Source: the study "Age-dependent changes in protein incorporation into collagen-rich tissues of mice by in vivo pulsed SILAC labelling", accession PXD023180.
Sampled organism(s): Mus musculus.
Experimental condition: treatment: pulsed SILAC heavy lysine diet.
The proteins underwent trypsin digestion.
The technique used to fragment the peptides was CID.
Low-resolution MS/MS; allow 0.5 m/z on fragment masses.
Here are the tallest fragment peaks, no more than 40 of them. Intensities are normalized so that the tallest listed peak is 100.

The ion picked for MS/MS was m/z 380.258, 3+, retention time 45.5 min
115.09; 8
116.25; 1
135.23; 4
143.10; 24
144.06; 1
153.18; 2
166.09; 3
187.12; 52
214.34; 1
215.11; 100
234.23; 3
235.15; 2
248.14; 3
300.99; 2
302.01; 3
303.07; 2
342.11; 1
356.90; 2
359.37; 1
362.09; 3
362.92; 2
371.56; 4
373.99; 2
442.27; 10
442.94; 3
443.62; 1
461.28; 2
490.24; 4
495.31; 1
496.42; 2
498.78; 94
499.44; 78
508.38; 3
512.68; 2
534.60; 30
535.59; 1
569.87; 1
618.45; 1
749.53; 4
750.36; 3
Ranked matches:
1. AAIK(+6.02)LQELLK(+6.02) | 99%
Chemical formula: C40[13C]12H95N13O14
From protein: Ribosome-binding protein 1 (Rrbp1, Q99PL5)
Location: 1561-1570
Species: Mus musculus
Precursor neutral mass: 1137.752 Da
Fragment ions: 115.09 (a2), 135.23 (y1-H2O), 143.10 (b2), 153.18 (y1), 248.14 (y2-H2O), 442.27 (y7^2), 498.78 (y8^2), 508.38 (y4), 534.60 (y9^2), 749.53 (y6)